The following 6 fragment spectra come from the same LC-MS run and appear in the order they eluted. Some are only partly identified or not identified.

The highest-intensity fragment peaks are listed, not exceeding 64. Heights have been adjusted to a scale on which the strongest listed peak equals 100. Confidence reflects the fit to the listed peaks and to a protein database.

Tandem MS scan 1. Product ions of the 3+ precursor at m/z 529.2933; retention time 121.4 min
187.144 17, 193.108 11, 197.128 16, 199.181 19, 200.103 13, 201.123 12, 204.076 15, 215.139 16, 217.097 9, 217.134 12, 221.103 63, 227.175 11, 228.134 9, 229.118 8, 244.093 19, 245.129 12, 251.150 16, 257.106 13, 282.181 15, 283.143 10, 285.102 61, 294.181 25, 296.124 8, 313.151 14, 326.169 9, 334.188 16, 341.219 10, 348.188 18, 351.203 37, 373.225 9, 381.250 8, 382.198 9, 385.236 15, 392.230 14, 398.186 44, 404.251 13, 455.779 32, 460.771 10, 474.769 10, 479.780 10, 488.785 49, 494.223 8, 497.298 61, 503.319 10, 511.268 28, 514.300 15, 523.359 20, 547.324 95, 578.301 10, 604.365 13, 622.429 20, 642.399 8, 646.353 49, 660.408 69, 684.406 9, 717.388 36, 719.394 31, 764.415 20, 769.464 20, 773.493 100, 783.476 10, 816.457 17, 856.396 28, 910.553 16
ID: LLNPAENLDTVGSIK with an M+2 precursor [85%]
Assignments: {"y4": 404.251, "y5": 503.319, "y6": 604.365, "y7": 719.394, "b2": 227.175, "b3": 341.219, "a2": 199.181}

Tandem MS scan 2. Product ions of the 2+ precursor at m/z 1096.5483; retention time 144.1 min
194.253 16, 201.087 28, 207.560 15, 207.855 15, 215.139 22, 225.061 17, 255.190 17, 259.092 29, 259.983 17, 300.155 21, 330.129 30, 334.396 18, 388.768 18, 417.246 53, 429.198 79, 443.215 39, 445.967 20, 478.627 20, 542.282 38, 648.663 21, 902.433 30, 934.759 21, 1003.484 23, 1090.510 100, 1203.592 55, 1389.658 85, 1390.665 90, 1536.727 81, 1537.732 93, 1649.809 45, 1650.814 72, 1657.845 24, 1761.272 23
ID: VAEEIIFGEISTGAQNDLER with an M+1 precursor [99%]
Assignments: {"y3": 417.246, "y8": 902.433, "y9": 1003.484, "y10": 1090.510, "y11": 1203.592, "y13": 1389.658, "y14": 1536.727, "y15": 1649.809, "b3": 300.155, "b4": 429.198, "b5": 542.282, "int AE": 201.087, "int EE": 259.092, "int AEE": 330.129, "int AEEI": 443.215, "y13 M+1": 1390.665, "y14 M+1": 1537.732, "y15 M+1": 1650.814}

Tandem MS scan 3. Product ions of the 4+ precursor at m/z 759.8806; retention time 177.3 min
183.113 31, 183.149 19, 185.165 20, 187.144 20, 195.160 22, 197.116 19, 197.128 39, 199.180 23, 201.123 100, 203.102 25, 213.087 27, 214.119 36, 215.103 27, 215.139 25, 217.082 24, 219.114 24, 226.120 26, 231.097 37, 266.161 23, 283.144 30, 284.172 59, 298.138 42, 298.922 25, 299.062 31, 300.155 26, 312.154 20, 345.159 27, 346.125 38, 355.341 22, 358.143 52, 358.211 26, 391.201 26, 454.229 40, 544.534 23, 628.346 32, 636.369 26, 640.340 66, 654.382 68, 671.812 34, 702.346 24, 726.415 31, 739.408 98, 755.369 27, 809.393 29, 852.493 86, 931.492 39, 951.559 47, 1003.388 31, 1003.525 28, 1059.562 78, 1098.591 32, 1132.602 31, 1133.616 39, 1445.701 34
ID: VTEDTEQLKFNTAISEMM[Oxidation]VLVNELHK with an M+1 precursor [55%] or VTEDTEQLKFNTAISEM[Oxidation]MVLVNELHK with an M+1 precursor [15%] or VTEDTEQLKFN[Deamidated]TAISEMM[Oxidation]VLVNELHK [10%]
Assignments for the first candidate: {"y2": 284.172, "y5": 640.340, "y5(3+)": 214.119, "y6": 739.408, "y7": 852.493, "y8": 951.559, "y9": 1098.591, "y12": 1445.701, "b2": 201.123, "y2-18": 266.161, "b2-18": 183.113, "b3-18": 312.154, "prec-17(4+)": 755.369, "int TED": 346.125}

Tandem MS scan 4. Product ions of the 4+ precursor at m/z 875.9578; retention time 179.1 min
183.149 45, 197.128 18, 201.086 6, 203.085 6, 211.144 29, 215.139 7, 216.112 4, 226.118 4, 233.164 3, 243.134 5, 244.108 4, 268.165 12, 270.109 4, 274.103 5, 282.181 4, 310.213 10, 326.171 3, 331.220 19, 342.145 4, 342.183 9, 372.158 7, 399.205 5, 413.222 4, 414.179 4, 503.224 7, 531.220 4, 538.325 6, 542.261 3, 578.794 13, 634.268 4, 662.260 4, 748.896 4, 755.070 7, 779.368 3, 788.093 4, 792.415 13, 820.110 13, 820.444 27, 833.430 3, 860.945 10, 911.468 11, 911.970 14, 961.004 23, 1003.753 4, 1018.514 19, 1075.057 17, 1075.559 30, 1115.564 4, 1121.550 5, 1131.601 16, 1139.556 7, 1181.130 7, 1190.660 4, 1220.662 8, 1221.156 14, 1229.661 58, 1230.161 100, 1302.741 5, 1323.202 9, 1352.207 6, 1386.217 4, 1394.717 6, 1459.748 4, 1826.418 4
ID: GLPIMAESGWPVILDVTHSVQLPGAGAGVSGGDRR with an M+1 precursor [90%]
Assignments: {"y2": 331.220, "y13(2+)": 578.794, "y16(2+)": 748.896, "y17(2+)": 792.415, "y18(2+)": 860.945, "y19(2+)": 911.468, "y20(2+)": 961.004, "y21(2+)": 1018.514, "y22(2+)": 1075.057, "y23(2+)": 1131.601, "y24(2+)": 1181.130, "y25(2+)": 1229.661, "y25(3+)": 820.110, "y28(2+)": 1394.717, "b3": 268.165, "b11": 1139.556, "b23(2+)": 1221.156, "y4-18(2+)": 243.134, "y25-18(2+)": 1220.662, "y28-17(2+)": 1386.217, "b11-18": 1121.550, "int PGA": 226.118, "int ESG": 274.103, "int PVI": 310.213, "int PIM": 342.183, "int PIMA": 413.222, "int PVILD": 538.325, "int PIMAE": 542.261, "y25(3+) M+1": 820.444, "y19(2+) M+1": 911.970, "y22(2+) M+1": 1075.559, "y25(2+) M+1": 1230.161}

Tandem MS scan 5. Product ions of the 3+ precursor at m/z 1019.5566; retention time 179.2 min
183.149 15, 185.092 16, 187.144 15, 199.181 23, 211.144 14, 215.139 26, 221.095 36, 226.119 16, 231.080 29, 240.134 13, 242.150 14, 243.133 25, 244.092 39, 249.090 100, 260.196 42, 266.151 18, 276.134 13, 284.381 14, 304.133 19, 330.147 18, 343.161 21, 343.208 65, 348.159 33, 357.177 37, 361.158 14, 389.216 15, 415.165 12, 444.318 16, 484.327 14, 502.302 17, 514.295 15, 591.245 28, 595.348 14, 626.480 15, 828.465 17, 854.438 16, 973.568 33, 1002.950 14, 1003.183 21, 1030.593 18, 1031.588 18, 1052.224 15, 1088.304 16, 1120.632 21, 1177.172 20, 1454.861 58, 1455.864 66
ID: M[Oxidation]TVNELLTLQFGTHPLLTGPPTAYALIK with an M+1 precursor [85%] or M[Oxidation]TVNELLTLQ[Deamidated]FGTHPLLTGPPTAYALIK [5%]
The extra dalton could be deamidation or an isotope peak.
Assignments for the first candidate: {"y2": 260.196, "y3(2+)": 187.144, "y4": 444.318, "y9": 973.568, "y10": 1030.593, "y14": 1454.861, "b2": 249.090, "b3": 348.159, "b5": 591.245, "b2-64": 185.092, "b2-18": 231.080, "b3-18": 330.147, "a2": 221.095, "int VNE": 343.161, "int NEL": 357.177, "int LQF": 389.216, "y10 M+1": 1031.588, "y14 M+1": 1455.864}

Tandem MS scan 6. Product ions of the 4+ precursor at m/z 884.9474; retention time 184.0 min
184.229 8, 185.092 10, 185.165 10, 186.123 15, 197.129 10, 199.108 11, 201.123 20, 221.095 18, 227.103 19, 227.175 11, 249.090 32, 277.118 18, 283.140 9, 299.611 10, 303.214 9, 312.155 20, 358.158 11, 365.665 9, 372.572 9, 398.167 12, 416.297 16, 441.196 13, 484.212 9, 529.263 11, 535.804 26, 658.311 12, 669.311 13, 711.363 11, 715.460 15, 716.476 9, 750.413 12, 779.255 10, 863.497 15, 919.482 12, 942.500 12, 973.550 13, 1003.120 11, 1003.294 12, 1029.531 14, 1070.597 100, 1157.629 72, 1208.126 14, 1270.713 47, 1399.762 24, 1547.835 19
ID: M[Oxidation]TGSSLLDDGKPVDELDSLFELSPEEWLLRK with an M+1 precursor [90%]
Assignments: {"y2": 303.214, "y3": 416.297, "y5": 715.460, "y7": 973.550, "y8": 1070.597, "y8(2+)": 535.804, "y9": 1157.629, "y10": 1270.713, "y11": 1399.762, "y20(2+)": 1208.126, "b2": 249.090, "b2-64": 185.092, "b6-64": 529.263, "a2": 221.095, "int GK": 186.123, "int PV": 197.129, "int PE-28": 199.108, "int SL": 201.123, "int PE": 227.103, "int LL": 227.175, "int FE": 277.118, "int PVD": 312.155, "int PVDE": 441.196, "int PVDELD": 669.311}

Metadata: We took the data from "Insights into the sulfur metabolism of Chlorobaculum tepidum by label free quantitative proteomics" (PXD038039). The biological material was derived from Chlorobaculum tepidum TLS. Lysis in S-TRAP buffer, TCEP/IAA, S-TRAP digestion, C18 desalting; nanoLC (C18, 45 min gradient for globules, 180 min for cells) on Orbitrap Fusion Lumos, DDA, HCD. Sample details: material: whole cell lysate; time: 40 hours post incubation. Digested with trypsin. The experiment used HCD for fragmentation.